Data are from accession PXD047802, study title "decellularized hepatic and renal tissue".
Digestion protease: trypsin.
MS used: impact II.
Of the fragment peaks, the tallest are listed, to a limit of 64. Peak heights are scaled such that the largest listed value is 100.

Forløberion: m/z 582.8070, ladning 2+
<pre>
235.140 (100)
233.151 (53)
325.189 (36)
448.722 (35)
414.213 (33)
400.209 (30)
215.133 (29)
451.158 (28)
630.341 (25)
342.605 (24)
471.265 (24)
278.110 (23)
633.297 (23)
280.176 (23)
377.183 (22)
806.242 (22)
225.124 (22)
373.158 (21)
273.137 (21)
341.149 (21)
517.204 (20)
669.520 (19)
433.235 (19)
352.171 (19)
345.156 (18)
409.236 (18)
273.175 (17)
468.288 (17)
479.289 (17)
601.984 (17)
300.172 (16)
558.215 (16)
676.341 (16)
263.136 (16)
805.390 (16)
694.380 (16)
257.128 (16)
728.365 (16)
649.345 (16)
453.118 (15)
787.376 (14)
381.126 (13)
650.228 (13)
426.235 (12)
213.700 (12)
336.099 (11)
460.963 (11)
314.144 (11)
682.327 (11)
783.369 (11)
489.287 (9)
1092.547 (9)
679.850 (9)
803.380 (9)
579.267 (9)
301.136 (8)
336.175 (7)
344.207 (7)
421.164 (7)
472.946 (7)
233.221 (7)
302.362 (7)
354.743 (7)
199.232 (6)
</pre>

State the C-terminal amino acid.
Leucine or isoleucine, L/I.

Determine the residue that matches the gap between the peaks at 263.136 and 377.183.
Subtraction gives 114.047, which matches the residue mass of asparagine (N) (114.043).

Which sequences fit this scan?
* YVNWIQQTI: fairly confident

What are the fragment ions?
y2: 233.15
a2: 235.14
b2: 263.14
b3: 377.18
internal NWI: 414.21
y4-H2O: 471.27
b5: 676.34
b6-NH3: 787.38

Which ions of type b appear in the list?
b2, b3 and b5.

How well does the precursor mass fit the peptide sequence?
Since the calculated m/z is 582.8060, the error works out to +1.7 ppm.